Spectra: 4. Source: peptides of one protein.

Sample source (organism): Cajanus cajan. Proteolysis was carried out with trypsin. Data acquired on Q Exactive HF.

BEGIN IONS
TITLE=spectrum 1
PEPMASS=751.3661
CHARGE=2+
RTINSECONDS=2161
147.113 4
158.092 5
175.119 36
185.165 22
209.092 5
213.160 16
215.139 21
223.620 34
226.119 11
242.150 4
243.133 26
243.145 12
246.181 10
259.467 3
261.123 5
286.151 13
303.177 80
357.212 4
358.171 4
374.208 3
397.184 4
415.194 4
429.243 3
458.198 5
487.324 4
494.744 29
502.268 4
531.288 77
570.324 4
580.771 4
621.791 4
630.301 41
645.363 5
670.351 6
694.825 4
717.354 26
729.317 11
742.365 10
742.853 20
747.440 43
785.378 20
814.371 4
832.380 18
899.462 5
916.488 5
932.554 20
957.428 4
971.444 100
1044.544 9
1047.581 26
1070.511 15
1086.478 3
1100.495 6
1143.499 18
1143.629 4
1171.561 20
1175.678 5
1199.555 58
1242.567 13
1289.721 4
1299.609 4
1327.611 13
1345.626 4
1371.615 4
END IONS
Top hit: LEVGDRDADVEQR, 99%
Interpreted peaks:
971.44,b9
303.18,y2
531.29,y4
1199.56,b11
630.30,y11 2+
175.12,y1
494.74,y8 2+
717.35,y6
243.13,b2
215.14,a2
742.85,parent-NH3 2+
1171.56,a11
785.38,b7
1143.50,y10-NH3
832.38,y7
1070.51,b10
1327.61,b12
286.15,y2-NH3
1242.57,y11-NH3
742.37,parent-H2O 2+
670.35,b6
158.09,y1-NH3
458.20,internal-DRDA
694.83,y12 2+
1299.61,a12
621.79,y11-NH3 2+
1371.62,y12-NH3
814.37,y7-H2O
580.77,y10 2+
415.19,y3-NH3
1086.48,y9-NH3

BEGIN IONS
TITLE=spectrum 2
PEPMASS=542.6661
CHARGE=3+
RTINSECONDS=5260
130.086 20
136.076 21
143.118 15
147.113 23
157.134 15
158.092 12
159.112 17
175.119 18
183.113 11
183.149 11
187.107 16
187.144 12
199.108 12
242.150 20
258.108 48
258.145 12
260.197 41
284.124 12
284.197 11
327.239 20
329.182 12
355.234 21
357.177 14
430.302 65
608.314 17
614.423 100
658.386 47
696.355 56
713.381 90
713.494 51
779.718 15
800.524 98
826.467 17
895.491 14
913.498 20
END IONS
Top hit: KLVEENISVAIGILK, 99%
Interpreted peaks:
614.42,y6
800.52,y8
713.38,b6
430.30,y4
696.36,b6-NH3
713.49,y7
260.20,y2
147.11,y1
355.23,internal-AIGI
913.50,b8
130.09,y1-NH3
242.15,internal-AIG
826.47,b7
159.11,internal-SV-CO
187.11,internal-SV
895.49,b8-H2O
357.18,internal-ENI
258.15,internal-SVA
187.14,y3 2+
284.20,internal-VAI

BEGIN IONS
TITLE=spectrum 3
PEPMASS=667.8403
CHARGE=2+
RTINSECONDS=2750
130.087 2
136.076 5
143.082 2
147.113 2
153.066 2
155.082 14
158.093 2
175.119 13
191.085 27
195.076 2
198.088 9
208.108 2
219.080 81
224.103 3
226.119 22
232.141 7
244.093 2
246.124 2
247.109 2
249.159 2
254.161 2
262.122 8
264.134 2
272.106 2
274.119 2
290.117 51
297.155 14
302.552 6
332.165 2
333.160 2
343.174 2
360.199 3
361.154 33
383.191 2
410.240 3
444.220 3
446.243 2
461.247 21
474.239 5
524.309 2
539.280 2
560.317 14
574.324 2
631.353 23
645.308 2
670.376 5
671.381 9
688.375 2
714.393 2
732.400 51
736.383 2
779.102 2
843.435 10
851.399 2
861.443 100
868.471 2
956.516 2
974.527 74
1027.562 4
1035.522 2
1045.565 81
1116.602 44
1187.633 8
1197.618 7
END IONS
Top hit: M[Oxidation]AAAIETAVTQGR, 99%
Interpreted peaks:
861.44,y8
219.08,b2
1045.57,y10
974.53,y9
732.40,y7
290.12,b3
1116.60,y11
361.15,b4
191.09,a2
631.35,y6
226.12,b3-CH4SO
461.25,y4
297.16,b4-CH4SO
155.08,b2-CH4SO
560.32,y5
175.12,y1
843.44,y8-H2O
262.12,a3
1187.63,y12
232.14,y2
474.24,b5
1027.56,y10-H2O
410.24,b5-CH4SO
444.22,y4-NH3
360.20,y3
272.11,b3-H2O
956.52,y9-H2O
333.16,a4
446.24,a5
714.39,y7-H2O
158.09,y1-NH3
343.17,y3-NH3
143.08,internal-AA
539.28,b6-CH4SO

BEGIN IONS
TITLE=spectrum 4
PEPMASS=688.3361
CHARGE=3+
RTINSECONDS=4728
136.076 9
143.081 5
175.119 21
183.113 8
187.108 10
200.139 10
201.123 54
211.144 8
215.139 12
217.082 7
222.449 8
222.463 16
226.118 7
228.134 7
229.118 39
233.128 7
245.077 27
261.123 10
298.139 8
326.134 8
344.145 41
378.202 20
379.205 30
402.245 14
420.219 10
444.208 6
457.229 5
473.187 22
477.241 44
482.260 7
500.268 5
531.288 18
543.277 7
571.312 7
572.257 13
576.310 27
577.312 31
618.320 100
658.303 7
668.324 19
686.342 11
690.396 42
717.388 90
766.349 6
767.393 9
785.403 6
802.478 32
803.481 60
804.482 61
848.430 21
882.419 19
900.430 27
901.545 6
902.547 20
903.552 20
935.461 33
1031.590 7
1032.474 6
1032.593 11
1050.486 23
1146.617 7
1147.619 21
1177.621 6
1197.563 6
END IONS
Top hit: ELKEADVDLDSMVSENLR, 99%
Interpreted peaks:
618.32,y5
717.39,y6
935.46,y8
900.43,b8
1050.49,y9
175.12,y1
848.43,y7
668.32,b6-H2O
882.42,b8-H2O
531.29,y4
402.25,y3
215.14,a2
767.39,b7-H2O
482.26,b4-H2O
571.31,b5
1197.56,b11-H2O
785.40,b7
444.21,internal-KEAD
1032.47,y9-H2O
500.27,b4
Likely interfering peptide: DLDEVILVGGSTR (2+, m/z 687.37): b2 229.12, b3 344.15, y4 420.22, b4 473.19, y5 477.24, b5 572.26, y6 576.31, y8 802.48, y9 901.55

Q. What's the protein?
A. Protein TIC110, chloroplastic (KK1_005562, A0A151U0Y1).

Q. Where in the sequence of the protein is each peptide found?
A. LEVGDRDADVEQR (227-239), KLVEENISVAIGILK (335-349), MAAAIETAVTQGR (813-825), ELKEADVDLDSMVSENLR (833-850).

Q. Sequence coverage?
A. 59 of 1000 residues (6%).